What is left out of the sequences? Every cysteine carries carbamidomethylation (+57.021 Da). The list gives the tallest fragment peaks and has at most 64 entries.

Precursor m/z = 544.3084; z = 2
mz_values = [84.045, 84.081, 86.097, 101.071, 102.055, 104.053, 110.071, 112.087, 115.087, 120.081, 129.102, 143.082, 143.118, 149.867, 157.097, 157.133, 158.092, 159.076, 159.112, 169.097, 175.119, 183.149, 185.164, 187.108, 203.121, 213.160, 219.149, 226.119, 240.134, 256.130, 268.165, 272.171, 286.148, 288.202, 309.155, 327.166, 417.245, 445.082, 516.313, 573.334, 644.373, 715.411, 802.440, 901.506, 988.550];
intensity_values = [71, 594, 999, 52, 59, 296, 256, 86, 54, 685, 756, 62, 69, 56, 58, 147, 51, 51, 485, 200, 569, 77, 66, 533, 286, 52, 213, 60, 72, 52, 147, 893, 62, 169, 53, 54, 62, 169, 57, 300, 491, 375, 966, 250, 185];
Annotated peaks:
m/z 175.119: y1
m/z 288.202: y2
m/z 417.245: y3
m/z 516.313: y4
m/z 573.334: y5
m/z 644.373: y6
m/z 715.411: y7
m/z 802.440: y8
m/z 901.506: y9
m/z 988.550: y10
m/z 187.108: b2
m/z 158.092: y1-NH3
m/z 169.097: b2-H2O
m/z 268.165: b3-H2O
m/z 159.112: a2
m/z 115.087: int. AA-CO
m/z 129.102: int. GV-CO
m/z 143.082: int. AA
m/z 157.097: int. GV
m/z 159.076: int. SA
m/z 84.045: imm. E-H2O
m/z 86.097: imm. L/I
m/z 102.055: imm. E
m/z 112.087: imm. R-NH3
Peptide call: VSVSAAGVEIR
Assignment confidence: 98%
Molecular formula: C46H82N14O16; Calculated monoisotopic mass: 1086.6033 Da; Precursor mass error: -1.0 ppm; Cleavages seen: 10 of 10; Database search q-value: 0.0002; Order not fixed by the main ion series: none

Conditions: Species sampled: Microbacterium sp. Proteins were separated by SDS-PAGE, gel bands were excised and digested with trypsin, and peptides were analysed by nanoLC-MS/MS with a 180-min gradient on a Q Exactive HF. Sample conditions: strain: HG3. Cleaved with trypsin. What were the spectra measured on? Q Exactive HF.